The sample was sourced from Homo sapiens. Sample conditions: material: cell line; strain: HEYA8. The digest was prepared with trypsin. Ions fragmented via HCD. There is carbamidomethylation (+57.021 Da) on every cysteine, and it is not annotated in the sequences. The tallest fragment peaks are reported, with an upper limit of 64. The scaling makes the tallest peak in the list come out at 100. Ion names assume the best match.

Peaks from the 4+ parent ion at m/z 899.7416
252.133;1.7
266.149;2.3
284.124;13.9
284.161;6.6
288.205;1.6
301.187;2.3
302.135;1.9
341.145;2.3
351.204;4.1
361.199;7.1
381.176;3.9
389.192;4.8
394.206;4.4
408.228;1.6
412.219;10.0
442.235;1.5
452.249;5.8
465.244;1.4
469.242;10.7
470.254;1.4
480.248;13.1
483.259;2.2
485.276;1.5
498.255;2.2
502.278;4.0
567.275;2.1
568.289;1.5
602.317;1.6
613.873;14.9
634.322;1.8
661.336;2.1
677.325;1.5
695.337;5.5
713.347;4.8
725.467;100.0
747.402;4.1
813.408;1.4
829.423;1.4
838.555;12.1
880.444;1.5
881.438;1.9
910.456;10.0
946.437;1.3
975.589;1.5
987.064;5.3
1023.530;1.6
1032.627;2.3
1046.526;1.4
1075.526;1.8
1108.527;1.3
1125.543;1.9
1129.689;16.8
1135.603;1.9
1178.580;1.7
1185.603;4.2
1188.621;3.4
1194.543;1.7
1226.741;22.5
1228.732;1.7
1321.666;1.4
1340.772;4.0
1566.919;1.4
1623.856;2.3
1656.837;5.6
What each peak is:
252.13	internal PGP
266.15	internal PVS-H2O
284.12	b3-H2O
284.16	internal PVS
288.21	y2
302.14	b3
341.15	internal PEN
351.20	internal PGPV
381.18	b4-H2O
389.19	internal PPGH
408.23	internal PGPVG
412.22	internal PVSQ
469.24	internal PENK
480.25	b5-H2O
498.26	b5
502.28	internal PPGHI
567.28	b6-H2O
613.87	y11(2+)
695.34	b7-H2O
713.35	b7
725.47	y6
838.56	y7
880.44	b17-NH3(2+)
987.06	y19(2+)
1032.63	y9
1129.69	y10
1226.74	y11
Peptide matches: {"ETAPVSQPENKPESKPGPVGPELPPGHIPIQVIR isolated at M+1": "85%"}
Modifications: none; Molecular formula: C161H260N44O49; Share of listed intensity explained: 74%; Bond coverage: 10 of 33; Protein match: BAG family molecular chaperone regulator 3 (BAG3, O95817); Location: 310-343; Protein's organism: Homo sapiens; Precursor neutral mass: 3594.937 Da (M+1 peak); Residues whose order the peaks leave open: E1-A3, P4-V5, S6-Q7, P8-K15, P16-L23, G26-H27, P29-V32, I33-R34